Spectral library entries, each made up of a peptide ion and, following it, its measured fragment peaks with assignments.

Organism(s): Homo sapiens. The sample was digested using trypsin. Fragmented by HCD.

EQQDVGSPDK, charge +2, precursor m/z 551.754
129.066 35
129.102 53 y1-H2O
130.086 11 y1-NH3
147.076 11
147.113 27 y1
159.077 13
175.119 16
185.092 17 internal SP
187.071 27
212.103 19
213.087 19 internal PD
223.071 11
240.098 58 b2-H2O
244.093 21 internal QD
244.165 19
258.108 33 b2
262.140 14 y2
341.182 12 y3-H2O
351.129 13
359.192 100 y3
368.156 21 b3-H2O
414.197 11 y8-H2O^2
436.714 19
446.224 18 y4
456.232 15
466.156 17
483.183 19 b4-H2O
485.235 20 y5-H2O
503.246 61 y5
533.309 14
601.304 11
602.314 35 y6
688.337 15
717.341 31 y7
772.419 11
775.368 28
799.344 13
828.374 20 y8-NH3
845.399 20 y8
872.421 20
Confidence: 0.99

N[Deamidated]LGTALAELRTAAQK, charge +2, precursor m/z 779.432
101.071 12 Imm-Q
147.113 33 y1
183.113 18
200.141 13
201.124 76 a2
228.135 11
229.119 23 b2
258.145 14 a3
286.140 27 b3
346.213 14 y3
369.179 18 b4-H2O
387.189 24 b4
412.223 13
430.233 18 a5
440.214 41 b5-H2O
458.225 36 b5
543.320 11
550.832 11 y10^2
571.322 18 b11^2
586.353 19 y11^2
636.881 20
637.381 22
665.377 69 y13^2
674.409 15
721.920 41 y14^2
761.940 11
770.428 27 precursor-H2O^2
770.925 44 precursor-NH3^2
787.481 23 y7
916.526 50 y8
917.550 17
987.558 100 y9
1100.640 70 y10
1171.684 48 y11
1172.726 23
1272.784 14
1283.744 21
1329.750 41 y13
1330.816 21
1411.809 17
Confidence: 0.99

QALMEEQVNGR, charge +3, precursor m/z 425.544
129.066 9
129.102 6
130.050 7
147.113 6
158.092 7 y1-NH3
175.119 17 y1
182.093 7 b2-H2O
183.113 9
200.103 11 b2
215.114 6 y2-NH3
232.141 19 y2
240.098 11 internal EQ-H2O
241.082 15 internal EE-H2O
258.109 6 internal EQ
259.092 6 internal EE
261.091 12 internal ME
278.155 13
285.193 7 a3
295.178 16 b3-H2O
296.159 12 b3-NH3
312.129 8
313.188 48 b3
329.156 20 y3-NH3
346.184 100 y3
351.204 10
357.152 7
369.140 6
390.134 5 internal MEE
405.178 9
427.200 7 b4-NH3
444.228 11 b4
445.253 93 y4
555.255 11 b5-H2O
556.286 30 y5-NH3
573.305 26 y5
667.316 12
684.302 8 b6-H2O
685.316 7
702.345 9
778.348 7
Confidence: 0.99

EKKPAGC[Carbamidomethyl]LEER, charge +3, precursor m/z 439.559
110.071 7
120.081 11
129.102 70
133.043 13 Imm-C(cam)
141.102 9 internal PA-CO
147.113 8
158.092 10 y1-NH3
169.097 7 internal PA
175.119 52 y1
218.059 7 internal GC[Carbamidomethyl]
222.124 7
226.119 11 internal PAG
240.134 20 b2-H2O
246.127 9
248.139 12
254.666 23
265.166 15
283.176 14
304.162 67 y2
305.687 17
318.695 25
341.194 8
363.192 15
368.229 10 b3-H2O
386.149 8 internal PAGC[Carbamidomethyl]
398.167 8
415.193 23 y3-H2O
419.734 8
433.204 100 y3
442.223 8
466.218 12 y8^2
530.266 8 y9^2
546.288 82 y4
593.340 9 b6-H2O
614.325 27
706.319 23 y5
753.372 12 b7-H2O
763.339 29 y6
834.376 13 y7
931.431 24 y8
Confidence: 0.99